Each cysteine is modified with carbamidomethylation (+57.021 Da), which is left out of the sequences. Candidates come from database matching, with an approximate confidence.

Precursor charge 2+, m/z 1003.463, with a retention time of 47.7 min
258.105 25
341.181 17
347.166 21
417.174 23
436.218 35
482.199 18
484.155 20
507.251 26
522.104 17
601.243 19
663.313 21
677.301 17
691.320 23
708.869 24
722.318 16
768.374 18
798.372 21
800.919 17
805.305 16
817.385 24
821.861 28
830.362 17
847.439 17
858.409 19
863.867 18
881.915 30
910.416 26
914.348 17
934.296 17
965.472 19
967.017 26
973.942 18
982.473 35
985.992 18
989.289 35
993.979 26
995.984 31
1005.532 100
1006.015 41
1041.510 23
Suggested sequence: GEADVEFVTHEDAVAAMSK (prob. 60%)
Interpreted peaks: 258.105 [b3] | 347.166 [y3-H2O] | 436.218 [y4] | 507.251 [y5] | 601.243 [b6] | 817.385 [y15++] | 910.416 [y17++]

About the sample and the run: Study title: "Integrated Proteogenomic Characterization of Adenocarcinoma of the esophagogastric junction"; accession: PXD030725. Source organism: Homo sapiens. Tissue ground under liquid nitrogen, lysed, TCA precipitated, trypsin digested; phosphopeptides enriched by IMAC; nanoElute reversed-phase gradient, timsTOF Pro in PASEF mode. Conditions of this sample: material: esophagogastric junction tissue. Digestion was done with trypsin.